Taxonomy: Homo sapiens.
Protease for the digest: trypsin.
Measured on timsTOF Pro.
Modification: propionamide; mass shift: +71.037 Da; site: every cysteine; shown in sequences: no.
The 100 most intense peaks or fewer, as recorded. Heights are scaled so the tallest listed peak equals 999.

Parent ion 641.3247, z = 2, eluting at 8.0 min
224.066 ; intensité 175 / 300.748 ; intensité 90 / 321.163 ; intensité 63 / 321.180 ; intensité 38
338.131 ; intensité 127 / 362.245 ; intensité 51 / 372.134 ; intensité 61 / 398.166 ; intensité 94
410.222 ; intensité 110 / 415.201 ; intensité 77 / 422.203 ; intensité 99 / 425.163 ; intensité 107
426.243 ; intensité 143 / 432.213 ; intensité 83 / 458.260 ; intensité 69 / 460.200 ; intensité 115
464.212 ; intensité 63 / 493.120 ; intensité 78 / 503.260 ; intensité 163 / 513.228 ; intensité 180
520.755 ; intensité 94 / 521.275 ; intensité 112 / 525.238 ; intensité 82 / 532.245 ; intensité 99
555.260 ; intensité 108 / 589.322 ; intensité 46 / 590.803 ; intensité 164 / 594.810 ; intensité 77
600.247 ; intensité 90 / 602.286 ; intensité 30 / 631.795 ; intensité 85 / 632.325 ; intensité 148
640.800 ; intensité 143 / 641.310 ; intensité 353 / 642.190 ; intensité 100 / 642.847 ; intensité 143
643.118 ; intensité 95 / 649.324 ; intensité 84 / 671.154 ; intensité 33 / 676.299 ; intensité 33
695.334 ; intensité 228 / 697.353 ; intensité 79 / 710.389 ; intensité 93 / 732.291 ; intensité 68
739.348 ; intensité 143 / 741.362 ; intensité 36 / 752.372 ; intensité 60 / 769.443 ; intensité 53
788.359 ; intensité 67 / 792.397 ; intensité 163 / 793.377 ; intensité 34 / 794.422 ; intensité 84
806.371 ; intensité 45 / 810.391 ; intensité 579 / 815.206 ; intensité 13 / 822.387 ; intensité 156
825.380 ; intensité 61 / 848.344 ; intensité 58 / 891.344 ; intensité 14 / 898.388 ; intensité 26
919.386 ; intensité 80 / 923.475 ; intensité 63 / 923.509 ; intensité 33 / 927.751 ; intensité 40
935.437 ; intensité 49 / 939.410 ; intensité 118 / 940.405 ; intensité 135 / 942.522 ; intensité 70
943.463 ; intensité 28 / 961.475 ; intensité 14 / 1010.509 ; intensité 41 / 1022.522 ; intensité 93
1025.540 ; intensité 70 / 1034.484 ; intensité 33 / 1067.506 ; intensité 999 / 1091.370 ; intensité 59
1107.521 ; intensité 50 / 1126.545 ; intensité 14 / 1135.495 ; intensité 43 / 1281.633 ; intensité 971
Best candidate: TLKDESSVTCK - near certain, 99%
Mods: only the fixed ones
Error: +5.2 ppm
Intensity explained: 35%
Protein: Huntingtin (HTT, P42858)
Residues: 814-824
Organism: Homo sapiens
Identified fragments: y(2) 321.16; y(3) 422.20; b(4) 458.26; y(4)-H2O 503.26; y(4) 521.28; y(10)++ 590.80; precursor-H2O++ 632.33; y(6) 695.33; y(7)-H2O 806.37; y(8) 939.41; b(9)-H2O 943.46; b(9) 961.48; y(9) 1067.51; precursor 1281.63